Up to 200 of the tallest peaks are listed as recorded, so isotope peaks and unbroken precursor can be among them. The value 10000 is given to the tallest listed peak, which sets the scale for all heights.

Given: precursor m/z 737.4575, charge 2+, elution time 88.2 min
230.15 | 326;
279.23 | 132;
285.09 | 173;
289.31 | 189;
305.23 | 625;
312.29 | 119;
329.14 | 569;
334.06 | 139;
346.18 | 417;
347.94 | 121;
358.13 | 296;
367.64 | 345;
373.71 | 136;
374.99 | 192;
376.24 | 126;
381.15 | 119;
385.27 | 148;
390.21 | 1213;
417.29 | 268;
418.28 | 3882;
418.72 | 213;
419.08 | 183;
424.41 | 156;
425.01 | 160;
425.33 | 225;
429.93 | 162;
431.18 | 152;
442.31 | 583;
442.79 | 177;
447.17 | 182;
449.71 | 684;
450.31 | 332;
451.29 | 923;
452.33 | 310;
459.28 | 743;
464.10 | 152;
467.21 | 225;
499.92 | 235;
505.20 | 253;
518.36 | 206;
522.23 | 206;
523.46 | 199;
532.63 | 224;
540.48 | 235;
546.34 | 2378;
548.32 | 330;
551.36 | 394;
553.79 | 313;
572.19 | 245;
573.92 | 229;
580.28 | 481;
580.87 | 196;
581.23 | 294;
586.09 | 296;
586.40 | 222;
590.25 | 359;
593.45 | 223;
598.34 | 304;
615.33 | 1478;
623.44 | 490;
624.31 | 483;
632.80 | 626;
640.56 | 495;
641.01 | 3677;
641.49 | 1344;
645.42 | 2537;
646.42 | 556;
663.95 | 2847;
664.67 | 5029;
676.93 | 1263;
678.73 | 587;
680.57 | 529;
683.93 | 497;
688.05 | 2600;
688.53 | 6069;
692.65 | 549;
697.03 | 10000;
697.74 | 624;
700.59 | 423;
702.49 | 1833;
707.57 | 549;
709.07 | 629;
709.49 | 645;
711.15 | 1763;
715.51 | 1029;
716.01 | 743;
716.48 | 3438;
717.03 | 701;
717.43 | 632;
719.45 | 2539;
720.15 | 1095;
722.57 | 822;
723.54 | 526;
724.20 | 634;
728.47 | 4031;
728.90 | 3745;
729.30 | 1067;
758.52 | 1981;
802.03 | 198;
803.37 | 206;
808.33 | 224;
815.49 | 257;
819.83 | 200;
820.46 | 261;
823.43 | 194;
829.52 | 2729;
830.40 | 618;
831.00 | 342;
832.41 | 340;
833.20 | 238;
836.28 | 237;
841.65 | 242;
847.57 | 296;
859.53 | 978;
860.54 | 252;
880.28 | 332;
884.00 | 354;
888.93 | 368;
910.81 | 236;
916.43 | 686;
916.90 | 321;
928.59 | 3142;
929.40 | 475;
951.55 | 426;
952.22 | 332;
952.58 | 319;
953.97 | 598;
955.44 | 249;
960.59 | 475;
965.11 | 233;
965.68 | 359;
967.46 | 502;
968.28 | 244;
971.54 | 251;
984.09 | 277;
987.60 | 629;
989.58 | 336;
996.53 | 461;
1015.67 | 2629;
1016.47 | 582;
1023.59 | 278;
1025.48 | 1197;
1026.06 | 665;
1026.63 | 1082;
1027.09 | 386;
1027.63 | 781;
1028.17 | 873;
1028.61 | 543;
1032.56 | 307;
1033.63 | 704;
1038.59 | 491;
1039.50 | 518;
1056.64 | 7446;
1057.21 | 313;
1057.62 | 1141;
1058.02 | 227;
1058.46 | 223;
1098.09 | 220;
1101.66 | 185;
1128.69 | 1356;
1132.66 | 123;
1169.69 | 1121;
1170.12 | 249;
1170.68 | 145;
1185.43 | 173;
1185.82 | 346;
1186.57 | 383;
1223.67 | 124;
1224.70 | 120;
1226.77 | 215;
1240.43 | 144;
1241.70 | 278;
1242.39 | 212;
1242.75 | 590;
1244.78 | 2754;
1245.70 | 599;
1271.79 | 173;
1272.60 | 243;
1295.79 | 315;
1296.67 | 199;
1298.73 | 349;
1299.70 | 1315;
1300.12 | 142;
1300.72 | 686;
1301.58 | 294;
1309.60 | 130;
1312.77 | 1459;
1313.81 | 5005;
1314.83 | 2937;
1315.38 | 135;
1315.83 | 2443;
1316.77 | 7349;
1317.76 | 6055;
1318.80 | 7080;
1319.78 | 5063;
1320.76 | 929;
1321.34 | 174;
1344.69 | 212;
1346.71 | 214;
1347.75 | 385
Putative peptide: (+304.21)-LQVLTGVLGNR
Confidence: 0.99
Modifications: a TMTpro tag on the N-terminus; Chemical formula: C59[13C]7H117N17[15N]2O18; Monoisotopic mass: 1472.9000 Da; Mass error: +0.3 ppm; Explained intensity: 25%; Cleavages seen: 9 of 10; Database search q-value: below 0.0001; From protein: Regulator of polyketide synthase expression (KY5_2464, A0A291Q7A4); Taxon: Streptomyces formicae; Measured neutral mass: 1472.900 Da; Order not fixed by the main ion series: G6-V7
Interpreted peaks:
346.18  y3
459.28  y4
615.33  y6
716.48  y7
829.52  y8
928.59  y9
1056.64  y10
418.28  b1
546.34  b2
645.42  b3
758.52  b4
859.53  b5
1015.67  b7
1128.69  b8
1185.82  b9
1299.70  b10
329.14  y3-NH3
442.31  y4-NH3
598.34  y6-NH3
1038.59  y10-H2O
841.65  b5-H2O
390.21  a1
518.36  a2
728.47  precursor-H2O++
646.42  b3 isotope
830.40  y8 isotope
860.54  b5 isotope
929.40  y9 isotope
1016.47  b7 isotope

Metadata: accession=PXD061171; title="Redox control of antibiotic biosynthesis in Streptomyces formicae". Source organism: Streptomyces formicae. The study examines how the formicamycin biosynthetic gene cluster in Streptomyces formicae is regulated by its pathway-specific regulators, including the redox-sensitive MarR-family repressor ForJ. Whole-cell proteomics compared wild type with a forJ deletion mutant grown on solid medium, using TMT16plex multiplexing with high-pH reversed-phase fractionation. Sample details: material: whole-cell biomass; medium: SFM agar; time: 5 days growth. The peptides come from proteins digested with trypsin. The instrument in this experiment was Orbitrap Eclipse; ions were fragmented by CID. Fragments were measured at unit resolution, so match them within 0.5 m/z.